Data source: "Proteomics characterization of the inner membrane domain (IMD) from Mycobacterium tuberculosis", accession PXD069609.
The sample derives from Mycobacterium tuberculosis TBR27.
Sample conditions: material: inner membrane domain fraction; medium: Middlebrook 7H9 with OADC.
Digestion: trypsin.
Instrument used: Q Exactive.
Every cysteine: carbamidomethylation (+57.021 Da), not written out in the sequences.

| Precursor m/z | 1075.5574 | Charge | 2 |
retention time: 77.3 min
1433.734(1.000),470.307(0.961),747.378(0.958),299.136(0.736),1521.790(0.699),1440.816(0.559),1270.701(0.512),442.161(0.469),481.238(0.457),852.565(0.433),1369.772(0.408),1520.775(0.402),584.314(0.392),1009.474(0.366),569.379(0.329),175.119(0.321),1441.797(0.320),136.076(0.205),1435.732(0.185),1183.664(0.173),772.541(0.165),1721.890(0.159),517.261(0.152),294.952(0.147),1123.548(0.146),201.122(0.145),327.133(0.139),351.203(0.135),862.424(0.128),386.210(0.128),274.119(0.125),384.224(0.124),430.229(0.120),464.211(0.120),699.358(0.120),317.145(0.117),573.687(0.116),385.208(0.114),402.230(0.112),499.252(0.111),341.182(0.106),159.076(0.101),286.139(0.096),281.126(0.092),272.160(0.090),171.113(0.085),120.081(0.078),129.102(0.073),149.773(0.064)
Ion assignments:
| m/z | ion |
|---|---|
| 175.119 | y1 +R |
| 386.210 | y3 +PN |
| 584.314 | y5 +PT |
| 747.378 | y6 +Y |
| 1009.474 | y8 +FD |
| 1433.734 | y12 |
| 1520.775 | y13 +S |
| 159.076 | b2 +SA |
| 317.145 | b4 +TG |
| 430.229 | b5 +L |
| 517.261 | b6 +S |
| 299.136 | b4-18 |
| 499.252 | b6-18 |
| 1270.701 | b13-18 |
| 402.230 | a5 |
| 171.113 | int(GL) |
| 201.122 | int(LS) |
| 272.160 | int(TGL) |
| 286.139 | int(SPT) |
| 385.208 | int(SLSP) |
| 120.081 | imm. F |
| 136.076 | imm. Y |
| 1521.790 | y13 isotope |
Likeliest peptide: SATGLSLSPTLIFDYPTPNR (confidence 99%)
PTMs: none; Molecular formula: C97H152N24O31; Matched intensity: 53%; Source protein: Mycoketide-CoA synthase (pks12, I6XD69); Taxon: Mycobacterium tuberculosis; Observed mass: 2149.100 Da